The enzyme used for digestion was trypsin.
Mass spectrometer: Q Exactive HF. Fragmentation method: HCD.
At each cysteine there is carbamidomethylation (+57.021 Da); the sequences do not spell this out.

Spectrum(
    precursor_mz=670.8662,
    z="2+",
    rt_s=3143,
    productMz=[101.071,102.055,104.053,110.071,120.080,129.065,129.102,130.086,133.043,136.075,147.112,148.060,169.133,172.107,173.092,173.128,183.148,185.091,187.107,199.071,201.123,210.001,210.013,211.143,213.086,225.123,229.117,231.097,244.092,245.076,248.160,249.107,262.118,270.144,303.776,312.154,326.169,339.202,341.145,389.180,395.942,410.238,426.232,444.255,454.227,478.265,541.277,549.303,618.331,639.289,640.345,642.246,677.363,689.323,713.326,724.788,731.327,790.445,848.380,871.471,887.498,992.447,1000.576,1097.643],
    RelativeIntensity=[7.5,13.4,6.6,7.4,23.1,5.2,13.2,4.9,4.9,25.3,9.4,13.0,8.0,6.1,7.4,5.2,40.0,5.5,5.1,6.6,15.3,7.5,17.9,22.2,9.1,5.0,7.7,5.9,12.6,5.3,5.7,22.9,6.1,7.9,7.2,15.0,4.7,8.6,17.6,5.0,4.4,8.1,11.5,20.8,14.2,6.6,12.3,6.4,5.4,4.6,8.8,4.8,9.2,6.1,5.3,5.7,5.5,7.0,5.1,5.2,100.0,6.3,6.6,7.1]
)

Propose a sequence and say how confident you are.
  AGDPLPLQAMVTK 0.99

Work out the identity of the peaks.
mz,ion
101.07,a2
104.05,M immonium
129.07,b2
129.10,y1-H2O
130.09,y1-NH3
147.11,y1
244.09,b3
248.16,y2
326.17,internal DPL
339.20,internal PLQ
341.15,b4
410.24,internal PLQA
426.23,a5
444.26,y8++
454.23,b5
478.27,y4
541.28,internal PLQAM
549.30,y5
640.35,internal PLQAMV
677.36,y6
790.45,y7
887.50,y8
1000.58,y9
1097.64,y10